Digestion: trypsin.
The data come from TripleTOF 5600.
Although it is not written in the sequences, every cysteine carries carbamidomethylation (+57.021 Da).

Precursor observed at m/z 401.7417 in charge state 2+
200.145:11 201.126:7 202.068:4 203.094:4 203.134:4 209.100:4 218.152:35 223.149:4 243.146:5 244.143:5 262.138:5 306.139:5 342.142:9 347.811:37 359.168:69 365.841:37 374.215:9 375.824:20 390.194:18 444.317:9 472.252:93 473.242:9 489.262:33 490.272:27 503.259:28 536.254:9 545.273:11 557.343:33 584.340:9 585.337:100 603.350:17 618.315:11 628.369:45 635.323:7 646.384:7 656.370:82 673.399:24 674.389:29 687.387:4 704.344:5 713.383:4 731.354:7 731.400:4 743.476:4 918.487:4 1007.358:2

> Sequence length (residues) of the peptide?
Residue count: 7.

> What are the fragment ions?
* 218.15 = y2+ +AK
* 444.32 = y4+ +LI
* 646.38 = y6+ +SD
* 244.14 = b2+ +RS
* 359.17 = b3+ +D
* 472.25 = b4+ +L
* 585.34 = b5+ +I
* 656.37 = b6+ +A
* 201.13 = y2-NH3+
* 628.37 = y6-H2O+
* 342.14 = b3-NH3+
* 557.34 = a5+

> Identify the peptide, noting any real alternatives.
RSDLIAK - 0.95

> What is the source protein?
Protein SET (GSONMT00008792001, A0A060XRM8), residues 70 to 76 (shared; other genes: 1).

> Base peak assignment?
Ion: b5+. m/z: 585.337. Corresponds to the first 5 residues (RSDLI), charge 1+.

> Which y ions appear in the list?
y2, y4 and y6.

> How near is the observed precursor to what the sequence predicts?
Error -2.5 ppm vs. calculated m/z 401.7427.